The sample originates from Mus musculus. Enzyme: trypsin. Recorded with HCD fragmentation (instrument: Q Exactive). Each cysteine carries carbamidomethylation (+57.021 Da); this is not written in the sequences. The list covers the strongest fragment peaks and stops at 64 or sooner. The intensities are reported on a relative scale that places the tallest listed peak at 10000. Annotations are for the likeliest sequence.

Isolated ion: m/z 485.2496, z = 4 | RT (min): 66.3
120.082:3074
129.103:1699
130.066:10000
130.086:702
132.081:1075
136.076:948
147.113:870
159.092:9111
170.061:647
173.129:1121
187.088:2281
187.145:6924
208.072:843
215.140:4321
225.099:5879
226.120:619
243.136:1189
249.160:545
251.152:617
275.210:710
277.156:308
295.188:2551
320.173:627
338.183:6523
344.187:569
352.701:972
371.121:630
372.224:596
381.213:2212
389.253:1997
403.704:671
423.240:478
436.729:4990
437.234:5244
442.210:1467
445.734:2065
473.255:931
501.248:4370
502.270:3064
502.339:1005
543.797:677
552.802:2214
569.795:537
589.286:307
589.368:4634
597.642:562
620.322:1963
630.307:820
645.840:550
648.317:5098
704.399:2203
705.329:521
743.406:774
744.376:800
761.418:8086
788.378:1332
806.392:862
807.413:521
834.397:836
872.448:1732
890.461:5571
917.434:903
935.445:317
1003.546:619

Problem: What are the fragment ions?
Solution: 147.113 y1 | 275.210 y2 | 389.253 y3 | 502.339 y4 | 589.368 y5 | 295.188 y5^2 | 704.399 y6 | 352.701 y6^2 | 761.418 y7 | 381.213 y7^2 | 890.461 y8 | 445.734 y8^2 | 1003.546 y9 | 552.802 y10^2 | 645.840 y11^2 | 225.099 b2 | 338.183 b3 | 501.248 b4 | 648.317 b5 | 834.397 b6 | 935.445 b7 | 589.286 b9^2 | 129.103 y1-H2O | 130.086 y1-NH3 | 372.224 y3-NH3 | 344.187 y6-NH3^2 | 743.406 y7-H2O | 872.448 y8-H2O | 436.729 y8-H2O^2 | 543.797 y10-H2O^2 | 320.173 b3-H2O | 630.307 b5-H2O | 917.434 b7-H2O | 473.255 a4 | 620.322 a5 | 187.145 internal TL-CO | 215.140 internal TL | 243.136 internal LE | 249.160 internal LY-CO | 251.152 internal HL | 277.156 internal LY | 120.082 imm F | 136.076 imm Y | 159.092 imm W | 437.234 y8-H2O^2 13C

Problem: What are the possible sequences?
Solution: SHLYFWTLEGN(deam)SLNKK
Chance of being right: 99%